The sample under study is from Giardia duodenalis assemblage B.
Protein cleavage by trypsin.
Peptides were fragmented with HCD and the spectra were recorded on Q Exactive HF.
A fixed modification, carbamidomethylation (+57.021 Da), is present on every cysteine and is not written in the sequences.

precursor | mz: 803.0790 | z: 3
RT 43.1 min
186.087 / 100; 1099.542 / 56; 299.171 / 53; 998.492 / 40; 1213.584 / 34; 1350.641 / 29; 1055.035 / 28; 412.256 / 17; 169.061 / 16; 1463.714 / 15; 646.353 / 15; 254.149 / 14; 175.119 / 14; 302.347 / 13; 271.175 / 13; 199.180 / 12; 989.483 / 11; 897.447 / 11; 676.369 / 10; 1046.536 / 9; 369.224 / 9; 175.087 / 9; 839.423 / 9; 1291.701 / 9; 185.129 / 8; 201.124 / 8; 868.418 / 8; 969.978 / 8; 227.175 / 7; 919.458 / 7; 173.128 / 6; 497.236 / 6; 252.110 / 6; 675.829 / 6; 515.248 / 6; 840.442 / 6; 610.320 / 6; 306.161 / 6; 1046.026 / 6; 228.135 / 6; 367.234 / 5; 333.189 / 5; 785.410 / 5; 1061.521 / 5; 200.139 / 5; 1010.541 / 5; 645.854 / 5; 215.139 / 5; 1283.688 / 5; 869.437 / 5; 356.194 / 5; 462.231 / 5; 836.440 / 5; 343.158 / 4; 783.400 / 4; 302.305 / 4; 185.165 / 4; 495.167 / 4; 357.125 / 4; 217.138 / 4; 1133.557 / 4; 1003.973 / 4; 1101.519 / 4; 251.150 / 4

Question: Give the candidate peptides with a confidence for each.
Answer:
#1 ANILGTSTSVIHNPYYTIEASR (prob. 99%)

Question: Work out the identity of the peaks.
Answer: b2-NH3 at 169.061 | y1 at 175.119 | b2 at 186.087 | internal IL-CO at 199.180 | internal NI-CO at 200.139 | internal TI at 215.139 | internal IL at 227.175 | internal NI at 228.135 | internal IH at 251.150 | internal HN at 252.110 | a3 at 271.175 | b3 at 299.171 | y3 at 333.189 | b4 at 412.256 | y4 at 462.231 | y11²⁺ at 675.829 | y6 at 676.369 | y7 at 839.423 | y16²⁺ at 919.458 | y17²⁺ at 969.978 | y18-H2O²⁺ at 989.483 | y18²⁺ at 998.492 | y19-H2O²⁺ at 1046.026 | y19-H2O²⁺+i at 1046.536 | y19²⁺ at 1055.035 | y9 at 1099.542 | y10 at 1213.584 | y11 at 1350.641 | y12 at 1463.714

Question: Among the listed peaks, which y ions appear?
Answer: y1, y3, y4, y6, y7, y9, y10, y11, y12, y16, y17, y18 and y19.

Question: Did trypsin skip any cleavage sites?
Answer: None were missed.

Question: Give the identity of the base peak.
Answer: m/z 186.087 = b2; the first 2 residues (AN), charge 1+.

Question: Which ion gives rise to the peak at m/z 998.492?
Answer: The peak at m/z 998.492 is assigned to y18²⁺, which represents the last 18 residues (GTSTSVIHNPYYTIEASR), charge 2+.